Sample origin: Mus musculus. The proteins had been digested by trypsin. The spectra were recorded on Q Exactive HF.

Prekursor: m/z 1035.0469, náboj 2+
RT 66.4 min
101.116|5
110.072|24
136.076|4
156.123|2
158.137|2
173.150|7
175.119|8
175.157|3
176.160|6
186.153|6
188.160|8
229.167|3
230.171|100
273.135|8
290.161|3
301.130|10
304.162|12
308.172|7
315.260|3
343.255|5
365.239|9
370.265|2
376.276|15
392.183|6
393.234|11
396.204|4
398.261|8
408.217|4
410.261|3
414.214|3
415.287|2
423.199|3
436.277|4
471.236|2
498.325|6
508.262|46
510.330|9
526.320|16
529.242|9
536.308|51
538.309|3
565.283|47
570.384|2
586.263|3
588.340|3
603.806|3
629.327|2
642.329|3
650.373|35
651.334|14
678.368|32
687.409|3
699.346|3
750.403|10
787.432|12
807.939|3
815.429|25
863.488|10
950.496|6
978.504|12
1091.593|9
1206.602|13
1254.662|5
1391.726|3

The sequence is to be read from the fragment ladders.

The precursor at m/z 1035.0469 with charge 2+ has a neutral mass of 2068.079 Da.

y series read C-terminus first; origin at water plus a proton (19.018):
y1 376.276: +357.258 = K(+229.16)
y2 536.308: +160.032 = C(+57.02)
y3 651.334: +115.026 = D
y4 750.403: +99.069 = V
y5 863.488: +113.085 = L/I
y(n) 1254.662: +391.174 = a gap that this step does not resolve
y(n) 1391.726: +137.064 = H
Final y -> MH+: 677.36 = a gap that this step does not resolve

From a start of one proton (1.007), the b ions read from the N-terminal end:
b1 393.234: +392.227 = Y with the terminal +229.16
b2 508.262: +115.028 = D
b3 565.283: +57.021 = G
b4 678.368: +113.085 = L/I
b5 815.429: +137.061 = H
b(n) 1206.602: +391.173 = a gap that this step does not resolve

Together the steps give [TMT6plex]-YDGLH[391.173]LVDC[Carbamidomethyl]K[TMT6plex], with each open stretch written as its mass. L stands for leucine or isoleucine, which have the same mass.

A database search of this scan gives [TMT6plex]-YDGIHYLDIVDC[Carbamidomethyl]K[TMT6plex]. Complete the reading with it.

YLD accounts for the 391.173 gap (calc. 391.174).
The whole peptide comes to 2068.071 Da, against 2068.079 measured.

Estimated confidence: firm, 99%
Identified fragments: 376.276: y1 | 536.308: y2 | 651.334: y3 | 750.403: y4 | 863.488: y5 | 1254.662: y8 | 1391.726: y9 | 393.234: b1 | 508.262: b2 | 565.283: b3 | 678.368: b4 | 815.429: b5 | 1206.602: b8 | 603.806: b8(2+) | 365.239: a1 | 650.373: a4 | 787.432: a5 | 273.135: internal-HY-CO | 301.130: internal-HY | 308.172: internal-GIH | 392.183: internal-YLD | 414.214: internal-IHY | 423.199: internal-DGIH | 471.236: internal-GIHY | 529.242: internal-HYLD | 110.072: imm H | 136.076: imm Y | 230.171: intact tag